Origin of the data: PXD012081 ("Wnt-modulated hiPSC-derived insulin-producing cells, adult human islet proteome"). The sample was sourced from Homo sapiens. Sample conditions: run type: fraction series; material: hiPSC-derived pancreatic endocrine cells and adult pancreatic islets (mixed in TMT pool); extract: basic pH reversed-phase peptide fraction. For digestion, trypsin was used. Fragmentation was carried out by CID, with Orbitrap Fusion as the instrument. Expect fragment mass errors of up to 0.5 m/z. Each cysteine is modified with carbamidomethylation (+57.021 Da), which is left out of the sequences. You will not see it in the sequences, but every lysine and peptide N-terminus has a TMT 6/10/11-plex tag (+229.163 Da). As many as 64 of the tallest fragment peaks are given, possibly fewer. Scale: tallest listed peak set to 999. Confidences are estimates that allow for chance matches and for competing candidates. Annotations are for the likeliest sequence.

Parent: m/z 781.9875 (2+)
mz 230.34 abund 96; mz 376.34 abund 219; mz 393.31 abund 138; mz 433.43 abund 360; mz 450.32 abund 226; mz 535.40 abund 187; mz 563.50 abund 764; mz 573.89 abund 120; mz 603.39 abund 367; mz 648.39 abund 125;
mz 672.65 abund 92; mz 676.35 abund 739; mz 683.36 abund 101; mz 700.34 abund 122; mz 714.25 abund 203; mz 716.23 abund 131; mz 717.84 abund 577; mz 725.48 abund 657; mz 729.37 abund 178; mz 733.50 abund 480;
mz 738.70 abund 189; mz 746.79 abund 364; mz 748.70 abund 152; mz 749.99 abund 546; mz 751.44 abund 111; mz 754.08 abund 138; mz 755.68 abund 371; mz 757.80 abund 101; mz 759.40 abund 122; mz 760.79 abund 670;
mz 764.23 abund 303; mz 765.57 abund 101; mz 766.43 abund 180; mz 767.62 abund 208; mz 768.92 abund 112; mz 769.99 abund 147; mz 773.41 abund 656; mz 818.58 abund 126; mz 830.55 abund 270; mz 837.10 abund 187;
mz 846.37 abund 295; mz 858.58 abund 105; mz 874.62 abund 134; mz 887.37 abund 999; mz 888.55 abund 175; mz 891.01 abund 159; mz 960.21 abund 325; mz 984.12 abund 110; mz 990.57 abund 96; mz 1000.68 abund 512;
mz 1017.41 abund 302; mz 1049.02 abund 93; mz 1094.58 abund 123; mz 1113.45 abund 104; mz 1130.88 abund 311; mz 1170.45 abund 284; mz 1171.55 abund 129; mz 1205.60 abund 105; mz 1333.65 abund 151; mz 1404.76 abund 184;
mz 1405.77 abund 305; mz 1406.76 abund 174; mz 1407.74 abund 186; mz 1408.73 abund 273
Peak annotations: y1 = 376.34, b1 = 393.31, y2 = 433.43, b2 = 450.32, a3 = 535.40, b3 = 563.50, y4 = 603.39, a4 = 648.39, b4 = 676.35, b5 = 733.50, p-18^2+ = 773.41, a6 = 818.58, y6 = 830.55, b6 = 846.37, y7 = 887.37, y7 isotope = 888.55, y8 = 1000.68, b8 = 1017.41, b9 = 1130.88
Interpretation: YGLIGLNGIGK
Confidence in the match: confident
Calculated mass: 1561.9598 Da; Mass error: +0.4 ppm; Intensity explained: 44%; Residues the ladder does not order: none